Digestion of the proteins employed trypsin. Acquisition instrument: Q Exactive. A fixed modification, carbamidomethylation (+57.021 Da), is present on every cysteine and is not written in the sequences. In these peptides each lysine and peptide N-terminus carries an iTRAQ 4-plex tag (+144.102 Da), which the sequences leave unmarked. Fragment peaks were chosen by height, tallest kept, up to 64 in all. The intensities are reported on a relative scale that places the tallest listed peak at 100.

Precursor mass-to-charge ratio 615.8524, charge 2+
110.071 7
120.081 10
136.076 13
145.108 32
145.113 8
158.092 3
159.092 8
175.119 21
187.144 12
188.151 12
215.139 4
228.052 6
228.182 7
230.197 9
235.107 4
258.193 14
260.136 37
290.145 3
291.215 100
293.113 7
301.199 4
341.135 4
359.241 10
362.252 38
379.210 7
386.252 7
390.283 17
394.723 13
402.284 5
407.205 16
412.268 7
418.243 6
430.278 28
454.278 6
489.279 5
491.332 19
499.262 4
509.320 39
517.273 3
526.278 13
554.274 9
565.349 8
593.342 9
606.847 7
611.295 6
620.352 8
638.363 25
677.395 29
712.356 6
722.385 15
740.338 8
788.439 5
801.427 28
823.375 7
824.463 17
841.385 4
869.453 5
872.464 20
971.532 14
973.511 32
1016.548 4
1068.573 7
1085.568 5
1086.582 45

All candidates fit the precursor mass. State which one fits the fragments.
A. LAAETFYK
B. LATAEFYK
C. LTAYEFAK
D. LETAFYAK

C, namely LTAYEFAK.

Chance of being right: 99%
Assignments: 291.22 (y1+); 362.25 (y2+); 509.32 (y3+); 638.36 (y4+); 801.43 (y5+); 872.46 (y6+); 973.51 (y7+); 258.19 (b1+); 359.24 (b2+); 430.28 (b3+); 593.34 (b4+); 722.39 (b5+); 869.45 (b6+); 620.35 (y4-H2O+); 412.27 (b3-H2O+); 230.20 (a1+); 402.28 (a3+); 565.35 (a4+); 606.85 (parent-H2O++); 235.11 (internal AY); 293.11 (internal YE); 120.08 (imm. F); 136.08 (imm. Y); 145.11 (cleaved tag)